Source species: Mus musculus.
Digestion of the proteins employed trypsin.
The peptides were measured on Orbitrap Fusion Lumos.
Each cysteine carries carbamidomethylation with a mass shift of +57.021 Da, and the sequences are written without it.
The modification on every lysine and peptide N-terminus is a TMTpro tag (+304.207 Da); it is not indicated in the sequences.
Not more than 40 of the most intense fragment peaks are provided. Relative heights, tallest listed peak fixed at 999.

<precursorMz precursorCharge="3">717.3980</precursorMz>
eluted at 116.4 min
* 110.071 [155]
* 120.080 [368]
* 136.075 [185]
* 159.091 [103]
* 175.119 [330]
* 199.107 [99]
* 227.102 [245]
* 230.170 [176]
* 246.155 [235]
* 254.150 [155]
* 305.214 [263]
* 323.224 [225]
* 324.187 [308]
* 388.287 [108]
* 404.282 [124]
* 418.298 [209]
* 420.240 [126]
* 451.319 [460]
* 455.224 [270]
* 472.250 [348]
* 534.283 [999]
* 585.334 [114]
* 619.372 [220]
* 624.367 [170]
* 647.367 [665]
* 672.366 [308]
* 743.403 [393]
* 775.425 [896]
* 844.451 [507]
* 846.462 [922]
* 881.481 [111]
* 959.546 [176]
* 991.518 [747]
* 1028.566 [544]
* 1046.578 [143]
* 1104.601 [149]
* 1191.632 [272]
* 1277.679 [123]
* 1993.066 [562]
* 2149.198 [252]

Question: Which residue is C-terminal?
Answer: Arginine, R.

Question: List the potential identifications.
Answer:
1. DNIQALSIFTASLPEAR, 99%

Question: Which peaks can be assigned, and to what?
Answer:
- immonium F, 120.080
- y1, 175.119
- PE-CO internal, 199.107
- PE internal, 227.102
- y2, 246.155
- cleaved tag, 305.214
- b1, 420.240
- y4-NH3, 455.224
- y4, 472.250
- b2, 534.283
- y5, 585.334
- a3, 619.372
- b3, 647.367
- y6, 672.366
- y7, 743.403
- b4, 775.425
- y8, 844.451
- b5, 846.462
- b6, 959.546
- y9, 991.518
- b7-H2O, 1028.566
- b7, 1046.578
- y10, 1104.601
- y11, 1191.632

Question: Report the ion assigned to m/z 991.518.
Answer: The signal at m/z 991.518 corresponds to y9, namely the last 9 residues (FTASLPEAR), charge 1+.

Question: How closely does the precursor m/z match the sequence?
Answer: The calculated value is m/z 717.3974, and the resulting error is +0.8 ppm.

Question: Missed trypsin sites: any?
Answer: No missed sites.